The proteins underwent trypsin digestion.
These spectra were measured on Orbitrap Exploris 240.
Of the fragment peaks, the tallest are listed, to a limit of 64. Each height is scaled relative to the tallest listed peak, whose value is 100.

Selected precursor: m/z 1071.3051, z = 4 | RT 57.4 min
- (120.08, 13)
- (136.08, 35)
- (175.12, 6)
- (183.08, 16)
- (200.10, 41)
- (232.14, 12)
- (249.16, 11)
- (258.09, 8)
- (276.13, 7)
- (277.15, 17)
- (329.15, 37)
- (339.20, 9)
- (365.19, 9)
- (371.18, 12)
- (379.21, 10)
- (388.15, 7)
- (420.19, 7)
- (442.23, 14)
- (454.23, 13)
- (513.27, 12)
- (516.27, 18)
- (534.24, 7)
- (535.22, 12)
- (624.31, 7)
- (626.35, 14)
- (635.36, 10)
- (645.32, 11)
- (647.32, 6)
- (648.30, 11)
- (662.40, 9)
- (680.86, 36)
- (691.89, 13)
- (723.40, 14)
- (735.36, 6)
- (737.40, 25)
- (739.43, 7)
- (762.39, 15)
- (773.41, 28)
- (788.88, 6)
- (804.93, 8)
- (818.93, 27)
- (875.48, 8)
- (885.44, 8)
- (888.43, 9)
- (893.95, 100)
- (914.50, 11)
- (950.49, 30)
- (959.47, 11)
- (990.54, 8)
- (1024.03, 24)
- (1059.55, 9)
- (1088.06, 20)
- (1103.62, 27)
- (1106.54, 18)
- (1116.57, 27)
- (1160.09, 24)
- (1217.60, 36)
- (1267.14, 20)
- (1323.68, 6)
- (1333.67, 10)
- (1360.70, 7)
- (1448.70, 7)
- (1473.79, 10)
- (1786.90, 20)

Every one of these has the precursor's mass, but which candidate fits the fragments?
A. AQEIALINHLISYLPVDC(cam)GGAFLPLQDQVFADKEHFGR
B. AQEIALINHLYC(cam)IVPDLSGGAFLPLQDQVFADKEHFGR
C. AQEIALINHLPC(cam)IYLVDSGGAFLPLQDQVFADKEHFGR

C, i.e. AQEIALINHLPC(cam)IYLVDSGGAFLPLQDQVFADKEHFGR.

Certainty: highly likely
Assigned peaks:
y1: 175.12
y2: 232.14
y3: 379.21
y4: 516.27
y5: 645.32
y6: 773.41
y7: 888.43
y8: 959.47
y9: 1106.54
y11: 1333.67
y12: 1448.70
y13++: 788.88
y15: 1786.90
y15++: 893.95
y16++: 950.49
y17++: 1024.03
y18++: 1059.55
y19++: 1088.06
y20++: 1116.57
y21++: 1160.09
y22++: 1217.60
y23++: 1267.14
y24++: 1323.68
b2: 200.10
b3: 329.15
b4: 442.23
b5: 513.27
b6: 626.35
b7: 739.43
b9: 990.54
b10: 1103.62
b12: 1360.70
b12++: 680.86
b13: 1473.79
b13++: 737.40
b14++: 818.93
b15++: 875.48
y15-NH3++: 885.44
b2-NH3: 183.08
internal IY-CO: 249.16
internal PC(cam): 258.09
internal GAF: 276.13
internal IY: 277.15
internal PLQ: 339.20
internal INH: 365.19
internal LPC(cam): 371.18
internal PLQD: 454.23
internal PC(cam)IY: 534.24
internal PC(cam)IYL: 647.32
F immonium: 120.08
Y immonium: 136.08